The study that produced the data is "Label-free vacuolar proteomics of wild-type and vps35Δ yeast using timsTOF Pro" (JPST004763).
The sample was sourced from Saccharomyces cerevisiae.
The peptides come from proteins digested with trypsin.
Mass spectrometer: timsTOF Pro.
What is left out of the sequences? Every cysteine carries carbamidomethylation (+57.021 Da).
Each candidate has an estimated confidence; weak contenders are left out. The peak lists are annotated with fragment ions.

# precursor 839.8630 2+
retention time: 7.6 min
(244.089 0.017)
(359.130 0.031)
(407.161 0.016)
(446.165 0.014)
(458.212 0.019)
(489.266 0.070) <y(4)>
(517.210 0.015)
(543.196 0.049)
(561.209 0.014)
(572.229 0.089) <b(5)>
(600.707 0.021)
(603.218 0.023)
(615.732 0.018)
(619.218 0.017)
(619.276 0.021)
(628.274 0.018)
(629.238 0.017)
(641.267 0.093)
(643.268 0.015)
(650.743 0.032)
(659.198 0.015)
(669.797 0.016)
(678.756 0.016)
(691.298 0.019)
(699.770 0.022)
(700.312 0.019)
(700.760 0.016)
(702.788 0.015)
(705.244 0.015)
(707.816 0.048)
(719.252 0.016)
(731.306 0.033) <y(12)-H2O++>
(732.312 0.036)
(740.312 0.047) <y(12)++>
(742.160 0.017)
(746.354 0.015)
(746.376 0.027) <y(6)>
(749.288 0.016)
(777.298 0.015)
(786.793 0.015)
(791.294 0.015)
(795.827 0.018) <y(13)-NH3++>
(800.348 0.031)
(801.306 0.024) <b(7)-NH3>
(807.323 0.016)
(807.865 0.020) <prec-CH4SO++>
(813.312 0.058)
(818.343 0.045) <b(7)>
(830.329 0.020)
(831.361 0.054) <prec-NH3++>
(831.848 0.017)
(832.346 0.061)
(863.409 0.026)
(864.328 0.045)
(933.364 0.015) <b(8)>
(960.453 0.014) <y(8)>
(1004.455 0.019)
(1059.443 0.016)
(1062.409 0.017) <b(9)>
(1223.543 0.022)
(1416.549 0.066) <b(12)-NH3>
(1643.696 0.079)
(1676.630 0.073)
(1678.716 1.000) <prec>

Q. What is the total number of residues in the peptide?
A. Residue count: 14.

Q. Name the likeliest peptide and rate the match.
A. AQEQDM(+15.99)VDEQNEVK
Probability: 99%

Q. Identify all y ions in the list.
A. y4, y6, y8 and y12.

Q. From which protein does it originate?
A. Ino eighty subunit 1 (IES1, P43579), residues 349 to 362.

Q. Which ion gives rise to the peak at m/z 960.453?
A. Peak at m/z 960.453, assigned y(8): the last 8 residues (VDEQNEVK), charge 1+.

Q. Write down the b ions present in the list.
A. b5, b7, b8 and b9.